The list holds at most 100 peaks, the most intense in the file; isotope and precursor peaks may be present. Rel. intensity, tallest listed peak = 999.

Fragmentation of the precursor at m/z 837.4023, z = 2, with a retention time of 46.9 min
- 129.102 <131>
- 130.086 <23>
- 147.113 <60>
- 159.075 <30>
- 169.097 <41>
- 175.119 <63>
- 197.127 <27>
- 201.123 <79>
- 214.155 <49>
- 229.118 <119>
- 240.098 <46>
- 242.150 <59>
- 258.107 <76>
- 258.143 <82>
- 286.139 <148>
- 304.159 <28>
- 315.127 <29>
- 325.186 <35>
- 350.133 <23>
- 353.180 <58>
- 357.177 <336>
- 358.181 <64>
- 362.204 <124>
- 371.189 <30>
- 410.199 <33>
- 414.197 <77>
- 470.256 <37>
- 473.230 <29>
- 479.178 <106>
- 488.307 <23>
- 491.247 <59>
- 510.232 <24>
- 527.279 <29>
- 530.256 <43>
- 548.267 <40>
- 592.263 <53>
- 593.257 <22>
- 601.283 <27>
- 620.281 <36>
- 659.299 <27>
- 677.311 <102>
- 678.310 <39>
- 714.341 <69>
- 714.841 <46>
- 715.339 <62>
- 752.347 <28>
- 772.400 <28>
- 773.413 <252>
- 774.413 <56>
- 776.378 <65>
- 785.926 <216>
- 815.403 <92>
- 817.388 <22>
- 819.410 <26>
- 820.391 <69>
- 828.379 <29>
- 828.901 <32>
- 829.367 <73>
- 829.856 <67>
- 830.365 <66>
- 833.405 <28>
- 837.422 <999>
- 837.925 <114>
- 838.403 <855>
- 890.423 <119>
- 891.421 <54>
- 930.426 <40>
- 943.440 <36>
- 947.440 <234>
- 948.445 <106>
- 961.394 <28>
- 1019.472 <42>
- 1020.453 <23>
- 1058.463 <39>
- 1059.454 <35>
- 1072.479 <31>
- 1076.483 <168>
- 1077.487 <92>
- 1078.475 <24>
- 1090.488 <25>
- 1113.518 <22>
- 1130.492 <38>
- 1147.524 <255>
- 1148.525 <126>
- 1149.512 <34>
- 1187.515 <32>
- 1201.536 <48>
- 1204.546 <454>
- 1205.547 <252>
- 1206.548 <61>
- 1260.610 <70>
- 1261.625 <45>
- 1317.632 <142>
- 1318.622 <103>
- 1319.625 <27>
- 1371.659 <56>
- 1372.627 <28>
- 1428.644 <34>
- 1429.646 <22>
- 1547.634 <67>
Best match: VEQLGAEGNVEE(+57.02)SQK, probability 0.15; alternatively VEQLGAEGNVE(+57.02)ESQK, probability 0.15
The fragments leave the site open.
Observed mass: 1672.790 Da
Peak assignments, assuming the first: 129.102 (y1-H2O), 130.086 (y1-NH3), 147.113 (y1), 201.123 (a2), 214.155 (QL-CO internal), 229.118 (b2), 240.098 (EQ-H2O internal), 242.150 (QL internal), 258.107 (EQ internal), 258.143 (y2-NH3), 315.127 (GAEG internal), 357.177 (b3), 358.181 (b3 isotope), 362.204 (y3), 470.256 (b4), 527.279 (b5), 530.256 (y4-H2O), 548.267 (y4), 659.299 (y5-H2O), 677.311 (y5), 678.310 (y5 isotope), 714.341 (y13-H2O++), 714.841 (y13-H2O++ isotope), 715.339 (y13-H2O++ 2nd isotope), 776.378 (y6), 890.423 (y7), 891.421 (y7 isotope), 930.426 (y8-NH3), 947.440 (y8), 948.445 (y8 isotope), 1076.483 (y9), 1077.487 (y9 isotope), 1130.492 (y10-NH3), 1147.524 (y10), 1148.525 (y10 isotope), 1187.515 (y11-NH3), 1204.546 (y11), 1205.547 (y11 isotope), 1206.548 (y11 2nd isotope), 1317.632 (y12)

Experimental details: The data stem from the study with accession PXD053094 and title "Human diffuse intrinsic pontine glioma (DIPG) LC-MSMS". The material is from Homo sapiens. The sample: material: anti-Flag immunoprecipitate from whole-cell lysate; extract: Flag affinity pull-down, SDS-PAGE gel bands. The digesting enzyme was trypsin. The mass spectrometer used was Q Exactive HF, with HCD as the fragmentation method.